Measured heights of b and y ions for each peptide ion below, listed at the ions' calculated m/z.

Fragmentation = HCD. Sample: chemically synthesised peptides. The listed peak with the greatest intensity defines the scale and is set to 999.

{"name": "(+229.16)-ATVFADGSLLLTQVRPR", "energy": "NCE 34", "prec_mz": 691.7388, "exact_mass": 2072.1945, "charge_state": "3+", "mz": [175.119,272.172,301.207,378.727,402.255,435.269,491.811,501.323,620.380,648.392,655.400,713.412,719.429,756.448,786.946,834.456,836.481,869.532,887.005,901.522,950.049,978.509,982.616,1091.593,1204.677], "int": [59,176,118,59,59,59,59,176,999,176,59,118,118,176,118,353,59,176,176,118,59,235,59,118,59], "label": ["y1","y2","b1","y6^2","b2","y7^2","y8^2","b3","y11^2","b4","y5","y13^2","b5","y6","y14^2","b6","y15^2","y7","y16^2","b15^2","b16^2","b8","y8","b9","b10"]}

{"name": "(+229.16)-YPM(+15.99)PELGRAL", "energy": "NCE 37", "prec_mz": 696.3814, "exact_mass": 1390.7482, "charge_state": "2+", "mz": [132.102,203.139,359.240,378.224,393.234,416.262,490.286,500.268,529.346,595.315,630.834,637.322,658.388,755.441,863.417,999.529], "int": [30,60,20,30,999,60,40,20,230,30,10,110,20,230,30,100], "label": ["y1","y2","y3","y7^2","b1","y4","b2","y9^2","y5","b8^2","b9^2","b3","y6","y7","b5","y9"]}

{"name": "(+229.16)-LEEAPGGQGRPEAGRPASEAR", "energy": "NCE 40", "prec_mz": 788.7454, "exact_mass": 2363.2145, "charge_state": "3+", "mz": [175.119,246.156,343.254,457.744,462.231,472.297,533.268,570.791,601.339,612.830,630.321,672.377,725.878,761.397,789.907,843.443,846.930,882.448,883.472,1011.531,1060.040,1095.559,1140.576], "int": [759,999,490,90,80,569,70,100,979,260,549,879,110,80,140,90,250,180,230,180,140,270,150], "label": ["y1","y2","b1","y9^2","y4","b2","y5","y11^2","b3","b10^2","y6","b4","b12^2","b13^2","b14^2","y8","y17^2","y18^2","b7","b8","b19^2","b20^2","y11"]}

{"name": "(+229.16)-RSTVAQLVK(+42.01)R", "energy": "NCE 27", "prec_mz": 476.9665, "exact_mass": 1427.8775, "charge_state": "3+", "mz": [175.119,193.639,222.650,237.155,279.192,287.679,337.213,343.221,345.224,372.732,378.740,436.761,444.293,493.303,542.837,627.890,685.436,744.457,756.473,872.515], "int": [599,80,60,180,60,220,200,60,170,410,90,999,769,939,689,509,450,120,310,140], "label": ["y1","b1^2","y3^2","b2^2","y4^2","b3^2","b4^2","y5^2","y2","b5^2","y6^2","b6^2","y3","b7^2","b8^2","b9^2","y5","b5","y6","b6"]}

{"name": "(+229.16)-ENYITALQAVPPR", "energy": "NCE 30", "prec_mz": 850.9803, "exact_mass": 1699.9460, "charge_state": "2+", "mz": [359.213,369.224,749.403,952.557,1332.736], "int": [333,999,333,333,333], "label": ["b1","y3","b4","y9","b10"]}

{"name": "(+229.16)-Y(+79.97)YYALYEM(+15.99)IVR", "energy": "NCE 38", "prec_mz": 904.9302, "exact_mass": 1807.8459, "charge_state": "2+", "mz": [175.119,274.187,387.271,473.200,534.307,636.263,799.327,870.364,983.448,1146.511,1173.597,1275.554], "int": [809,170,180,659,40,330,400,859,999,300,30,310], "label": ["y1","y2","y3","b1","y4","b2","b3","b4","b5","b6","y9","b7"]}

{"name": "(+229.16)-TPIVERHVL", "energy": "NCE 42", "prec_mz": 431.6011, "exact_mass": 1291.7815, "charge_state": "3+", "mz": [132.102,231.170,331.218,368.229,428.271,463.287,524.330,531.817,541.355,640.423,653.373,752.441,769.466,865.525,925.567], "int": [40,30,999,30,20,280,50,30,190,70,80,100,60,10,10], "label": ["y1","y2","b1","y3","b2","b6^2","y4","b7^2","b3","b4","y5","y6","b5","y7","b6"]}